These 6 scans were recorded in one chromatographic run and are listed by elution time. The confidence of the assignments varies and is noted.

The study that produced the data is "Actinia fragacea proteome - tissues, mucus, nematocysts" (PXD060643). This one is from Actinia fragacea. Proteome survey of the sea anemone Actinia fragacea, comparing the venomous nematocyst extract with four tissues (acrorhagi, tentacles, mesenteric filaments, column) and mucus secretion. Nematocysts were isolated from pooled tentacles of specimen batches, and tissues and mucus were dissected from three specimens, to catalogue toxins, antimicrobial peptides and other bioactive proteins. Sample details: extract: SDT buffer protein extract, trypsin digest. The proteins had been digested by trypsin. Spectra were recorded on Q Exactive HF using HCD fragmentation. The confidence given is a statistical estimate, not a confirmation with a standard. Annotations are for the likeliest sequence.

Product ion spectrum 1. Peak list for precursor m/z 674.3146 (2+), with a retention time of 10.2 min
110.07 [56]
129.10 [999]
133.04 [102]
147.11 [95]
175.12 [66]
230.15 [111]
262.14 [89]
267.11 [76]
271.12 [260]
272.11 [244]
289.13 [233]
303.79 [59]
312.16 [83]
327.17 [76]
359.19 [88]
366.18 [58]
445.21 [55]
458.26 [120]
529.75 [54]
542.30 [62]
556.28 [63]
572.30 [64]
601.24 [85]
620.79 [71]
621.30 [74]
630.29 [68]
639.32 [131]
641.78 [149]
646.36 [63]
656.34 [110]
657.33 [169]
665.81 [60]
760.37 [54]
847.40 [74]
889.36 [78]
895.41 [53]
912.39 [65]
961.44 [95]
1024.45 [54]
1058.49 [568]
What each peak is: {"y1 +K": 147.11, "y2 +D": 262.14, "y4 +PV": 458.26, "y5 +N": 572.30, "y7 +GM": 760.37, "y8 +S": 847.40, "y9 +N": 961.44, "y10 +P": 1058.49, "y10 2+": 529.75, "b2 +C(+57.02)K": 289.13, "b8": 889.36, "y1-H2O": 129.10, "b2-H2O": 271.12, "b2-NH3": 272.11, "a1": 133.04, "internal PVD": 312.16, "internal PNSGMN": 601.24}
Assignment: C(+57.02)KPNSGMNPVDK picked at isotope +1 (prob. 0.99)
Monoisotopic mass: 1345.6119 Da | Bonds covered: 8 of 11 | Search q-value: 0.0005 | Measured neutral mass: 1346.615 Da (M+1 peak)

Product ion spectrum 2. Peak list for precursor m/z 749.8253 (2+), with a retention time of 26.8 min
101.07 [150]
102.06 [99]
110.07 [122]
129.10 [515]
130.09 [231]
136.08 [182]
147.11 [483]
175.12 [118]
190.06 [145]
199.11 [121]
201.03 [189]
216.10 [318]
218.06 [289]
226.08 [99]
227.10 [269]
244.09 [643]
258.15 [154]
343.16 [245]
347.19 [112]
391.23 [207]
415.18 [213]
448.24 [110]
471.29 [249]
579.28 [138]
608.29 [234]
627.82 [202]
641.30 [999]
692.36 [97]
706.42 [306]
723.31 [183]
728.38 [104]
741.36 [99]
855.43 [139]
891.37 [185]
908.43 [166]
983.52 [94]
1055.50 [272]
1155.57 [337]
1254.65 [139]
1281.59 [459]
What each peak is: {"y1 +K": 147.11, "y3 +PF": 391.23, "y5 +GC(+57.02)": 608.29, "y6 +D": 723.31, "y7 +K(+57.02)": 908.43, "y8 +F": 1055.50, "y10 +PE": 1281.59, "y10 2+": 641.30, "b2 +GC(+57.02)": 218.06, "b7": 891.37, "y1-H2O": 129.10, "y1-NH3": 130.09, "a2": 190.06, "internal PE-CO": 199.11, "internal PE": 227.10, "immonium E": 102.06}
Assignment: GC(+57.02)PEFK(+57.02)DGC(+57.02)PFK (prob. 0.75)
Measured neutral mass: 1497.636 Da

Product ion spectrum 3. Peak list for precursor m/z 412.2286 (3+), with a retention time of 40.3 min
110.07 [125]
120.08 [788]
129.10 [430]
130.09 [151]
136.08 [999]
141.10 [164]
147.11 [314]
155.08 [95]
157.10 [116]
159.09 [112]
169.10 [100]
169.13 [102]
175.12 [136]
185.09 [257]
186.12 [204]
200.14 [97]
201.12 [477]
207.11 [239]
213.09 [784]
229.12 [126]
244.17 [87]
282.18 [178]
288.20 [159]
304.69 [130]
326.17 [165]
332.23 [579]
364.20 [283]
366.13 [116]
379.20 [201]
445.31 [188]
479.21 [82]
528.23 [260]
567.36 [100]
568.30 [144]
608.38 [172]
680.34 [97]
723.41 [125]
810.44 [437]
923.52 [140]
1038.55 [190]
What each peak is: {"y1 +K": 147.11, "y2 +K(+57.02)": 332.23, "y3 +I": 445.31, "y4 +Y": 608.38, "y4 2+": 304.69, "y5 +D": 723.41, "y6 +S": 810.44, "y7 +I": 923.52, "y8 +D": 1038.55, "y9 2+ +P": 568.30, "y9 3+": 379.20, "y1-H2O": 129.10, "y1-NH3": 130.09, "a2": 169.13, "internal PDI": 326.17, "internal SDY": 366.13, "internal ISDY": 479.21, "internal PDISD": 528.23, "immonium Y": 136.08}
Assignment: VPDISDYIK(+57.02)K (prob. 0.90)
Monoisotopic mass: 1233.6605 Da | Bonds covered: 9 of 9 | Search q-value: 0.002 | Measured neutral mass: 1233.664 Da

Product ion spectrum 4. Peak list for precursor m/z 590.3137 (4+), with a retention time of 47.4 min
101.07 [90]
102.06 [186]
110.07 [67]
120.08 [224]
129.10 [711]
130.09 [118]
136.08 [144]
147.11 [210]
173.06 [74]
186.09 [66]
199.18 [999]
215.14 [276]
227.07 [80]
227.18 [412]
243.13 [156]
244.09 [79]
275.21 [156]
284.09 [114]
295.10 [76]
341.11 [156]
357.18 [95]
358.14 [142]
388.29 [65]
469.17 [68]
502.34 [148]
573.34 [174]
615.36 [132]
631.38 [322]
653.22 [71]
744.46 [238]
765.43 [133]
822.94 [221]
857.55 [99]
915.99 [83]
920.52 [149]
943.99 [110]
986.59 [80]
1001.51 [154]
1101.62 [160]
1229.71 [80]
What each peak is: {"y1 +K": 147.11, "y2 +K": 275.21, "y3 +L": 388.29, "y4 +N": 502.34, "y5 +E": 631.38, "y6 +I": 744.46, "y7 +L": 857.55, "y8 +E": 986.59, "y9 +D": 1101.62, "y10 +K": 1229.71, "y10 2+": 615.36, "y13 2+ +SNV": 765.43, "y14 2+ +D": 822.94, "y17 2+ +GGQ": 943.99, "y18 2+ +N(+0.98)": 1001.51, "b2 +IL": 227.18, "y1-H2O": 129.10, "y1-NH3": 130.09, "a2": 199.18, "internal N(+0.98)G": 173.06, "internal GQ": 186.09, "internal LE-CO": 215.14, "internal LE": 243.13, "internal QD": 244.09, "internal IEN": 357.18, "internal N(+0.98)GGQ": 358.14, "immonium Q": 101.07, "immonium E": 102.06}
Assignment: ILEN(+0.98)GGQDSNVKDELIENLKK picked at isotope +1 (prob. 0.90)
Monoisotopic mass: 2356.2122 Da | Bonds covered: 15 of 20 | Measured neutral mass: 2357.226 Da (M+1 peak)

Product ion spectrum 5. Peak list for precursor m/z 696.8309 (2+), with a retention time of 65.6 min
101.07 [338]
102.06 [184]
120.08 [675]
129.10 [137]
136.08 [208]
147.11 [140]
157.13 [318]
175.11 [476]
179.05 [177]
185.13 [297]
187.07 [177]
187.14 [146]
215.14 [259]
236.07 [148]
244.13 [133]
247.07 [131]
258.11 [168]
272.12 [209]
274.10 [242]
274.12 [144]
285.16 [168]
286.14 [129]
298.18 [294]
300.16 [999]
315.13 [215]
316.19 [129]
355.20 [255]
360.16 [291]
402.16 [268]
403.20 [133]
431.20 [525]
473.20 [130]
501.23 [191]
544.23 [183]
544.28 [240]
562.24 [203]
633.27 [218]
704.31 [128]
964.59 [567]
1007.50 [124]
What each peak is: {"y2 +VG": 175.11, "b2 +AL": 185.13, "b3 +D": 300.16, "b4 +M": 431.20, "b5 +I": 544.28, "y3-H2O": 285.16, "y3-NH3": 286.14, "a2": 157.13, "a4": 403.20, "internal SGE": 274.10, "internal MAA": 274.12, "internal GEQ": 315.13, "internal LDM": 360.16, "internal SGEQ": 402.16, "immonium Q": 101.07, "immonium E": 102.06}
Assignment: ALDMIMAASGEQVG (prob. 0.85)
Monoisotopic mass: 1391.6425 Da | Bonds covered: 5 of 13 | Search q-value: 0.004 | Measured neutral mass: 1391.647 Da

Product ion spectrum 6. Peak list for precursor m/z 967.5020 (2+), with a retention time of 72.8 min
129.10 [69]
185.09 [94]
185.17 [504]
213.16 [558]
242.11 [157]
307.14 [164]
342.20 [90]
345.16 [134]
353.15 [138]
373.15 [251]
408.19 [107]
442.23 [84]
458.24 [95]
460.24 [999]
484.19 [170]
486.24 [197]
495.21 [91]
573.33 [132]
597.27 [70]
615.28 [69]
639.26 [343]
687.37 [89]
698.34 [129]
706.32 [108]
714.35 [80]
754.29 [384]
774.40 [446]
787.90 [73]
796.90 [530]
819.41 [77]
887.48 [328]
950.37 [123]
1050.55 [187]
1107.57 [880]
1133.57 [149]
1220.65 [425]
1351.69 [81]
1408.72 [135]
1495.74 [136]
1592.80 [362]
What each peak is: -
Assignment: unassigned
Measured neutral mass: 1932.989 Da